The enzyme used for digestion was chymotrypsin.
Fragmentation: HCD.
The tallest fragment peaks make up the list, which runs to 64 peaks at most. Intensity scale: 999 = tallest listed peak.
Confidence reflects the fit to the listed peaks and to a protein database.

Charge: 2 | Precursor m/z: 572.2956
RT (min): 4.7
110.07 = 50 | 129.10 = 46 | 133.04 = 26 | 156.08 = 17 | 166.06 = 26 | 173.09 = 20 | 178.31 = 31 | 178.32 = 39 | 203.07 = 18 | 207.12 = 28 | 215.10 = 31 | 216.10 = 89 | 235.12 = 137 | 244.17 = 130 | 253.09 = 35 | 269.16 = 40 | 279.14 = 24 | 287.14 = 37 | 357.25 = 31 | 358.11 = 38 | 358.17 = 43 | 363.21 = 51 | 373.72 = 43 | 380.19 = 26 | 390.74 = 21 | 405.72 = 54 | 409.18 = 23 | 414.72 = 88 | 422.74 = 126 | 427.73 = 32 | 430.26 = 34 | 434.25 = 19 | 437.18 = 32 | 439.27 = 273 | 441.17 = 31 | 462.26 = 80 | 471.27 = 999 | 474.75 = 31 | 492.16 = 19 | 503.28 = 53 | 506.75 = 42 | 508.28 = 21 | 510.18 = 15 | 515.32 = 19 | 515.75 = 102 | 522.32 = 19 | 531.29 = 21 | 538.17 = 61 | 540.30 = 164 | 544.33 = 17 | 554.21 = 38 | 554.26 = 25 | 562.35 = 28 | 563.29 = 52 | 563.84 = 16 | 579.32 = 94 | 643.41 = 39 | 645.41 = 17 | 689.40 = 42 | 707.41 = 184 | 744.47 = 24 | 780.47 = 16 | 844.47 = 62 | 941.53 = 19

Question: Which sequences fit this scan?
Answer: SDPHKAKTM(+15.99)L, very strong

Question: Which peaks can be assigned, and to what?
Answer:
m/z 279.14: y2
m/z 380.19: y3
m/z 508.28: y4
m/z 579.32: y5
m/z 707.41: y6
m/z 844.47: y7
m/z 422.74: y7²⁺
m/z 941.53: y8
m/z 471.27: y8²⁺
m/z 203.07: b2
m/z 437.18: b4
m/z 506.75: b9²⁺
m/z 515.32: y5-CH4SO
m/z 643.41: y6-CH4SO
m/z 689.40: y6-H2O
m/z 780.47: y7-CH4SO
m/z 390.74: y7-CH4SO²⁺
m/z 439.27: y8-CH4SO²⁺
m/z 462.26: y8-H2O²⁺
m/z 409.18: a4
m/z 540.30: p-CH4SO²⁺
m/z 563.29: p-H2O²⁺
m/z 207.12: int PH-CO
m/z 235.12: int PH
m/z 363.21: int PHK
m/z 434.25: int PHKA
m/z 562.35: int PHKAK
m/z 110.07: H immonium

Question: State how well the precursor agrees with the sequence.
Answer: m/z calculated: 572.2950. Resulting error: +1.1 ppm.